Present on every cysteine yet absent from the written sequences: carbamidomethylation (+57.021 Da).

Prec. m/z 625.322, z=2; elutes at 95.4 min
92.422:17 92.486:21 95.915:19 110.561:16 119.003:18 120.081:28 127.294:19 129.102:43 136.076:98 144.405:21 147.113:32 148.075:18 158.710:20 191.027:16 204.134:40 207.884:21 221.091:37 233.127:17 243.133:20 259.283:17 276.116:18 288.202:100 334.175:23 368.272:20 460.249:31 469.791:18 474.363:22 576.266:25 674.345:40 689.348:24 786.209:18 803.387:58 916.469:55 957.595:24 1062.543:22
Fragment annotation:
mz,ion
288.202,y2
460.249,y4
674.345,y6
803.387,y7
916.469,y8
221.091,b2
334.175,b3
243.133,int. LE
136.076,Y immonium
First choice: YGILEVDGDLR, high
Calculated mass: 1248.6350 Da | Intensity explained: 45% | Protein's organism: Sparus aurata | Measured neutral mass: 1248.629 Da | Residues the ladder does not order: Y1-G2, V6-D7, G8-D9, L10-R11

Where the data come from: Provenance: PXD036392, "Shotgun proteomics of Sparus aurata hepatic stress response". Organism: Sparus aurata. The sample: material: liver; trial: overcrowding; time: 54 days. Protein digestion was performed with trypsin. For these measurements the instrument was Q Exactive.